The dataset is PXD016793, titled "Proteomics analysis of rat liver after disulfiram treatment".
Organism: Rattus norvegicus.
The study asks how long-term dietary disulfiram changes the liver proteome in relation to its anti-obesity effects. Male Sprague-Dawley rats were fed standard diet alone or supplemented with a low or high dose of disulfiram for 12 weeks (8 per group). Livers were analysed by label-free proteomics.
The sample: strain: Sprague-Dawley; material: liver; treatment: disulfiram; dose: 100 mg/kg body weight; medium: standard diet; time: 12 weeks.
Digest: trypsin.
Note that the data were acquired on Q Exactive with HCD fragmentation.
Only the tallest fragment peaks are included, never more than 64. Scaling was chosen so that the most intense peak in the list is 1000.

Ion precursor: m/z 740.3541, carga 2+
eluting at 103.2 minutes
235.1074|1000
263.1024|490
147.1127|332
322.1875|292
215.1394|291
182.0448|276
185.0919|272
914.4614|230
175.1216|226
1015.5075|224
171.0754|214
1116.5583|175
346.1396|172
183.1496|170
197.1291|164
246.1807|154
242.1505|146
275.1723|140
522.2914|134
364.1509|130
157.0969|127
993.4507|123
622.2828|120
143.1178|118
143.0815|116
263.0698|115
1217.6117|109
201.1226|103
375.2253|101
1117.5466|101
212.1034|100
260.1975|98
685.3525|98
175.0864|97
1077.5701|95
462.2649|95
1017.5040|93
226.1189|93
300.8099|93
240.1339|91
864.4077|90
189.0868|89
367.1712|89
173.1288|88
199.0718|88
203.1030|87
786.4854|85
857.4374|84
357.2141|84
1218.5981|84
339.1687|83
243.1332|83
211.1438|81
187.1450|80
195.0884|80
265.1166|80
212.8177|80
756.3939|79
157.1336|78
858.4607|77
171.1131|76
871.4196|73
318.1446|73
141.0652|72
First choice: DFTTTGTAYFEVK
Probability correct: 99%
Formula: C68H98N14O23; Matched intensity: 39%; Bonds covered: 11 of 12; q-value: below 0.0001; Residues whose order the peaks leave open: D1-F2
Ion assignments: y1 = 147.1127; y2 = 246.1807; y3 = 375.2253; y4 = 522.2914; y5 = 685.3525; y6 = 756.3939; y7 = 857.4374; y8 = 914.4614; y9 = 1015.5075; y10 = 1116.5583; y11 = 1217.6117; b2 = 263.1024; b3 = 364.1509; y3-H2O = 357.2141; b3-H2O = 346.1396; a2 = 235.1074
Likely co-fragmented peptide: ELNEEKLEKLEEITMDGAK, charge 3, m/z 740.38; its peaks: b2 = 243.1332; y3 = 275.1723; y6 = 622.2828; y8 = 864.4077; y9 = 993.4507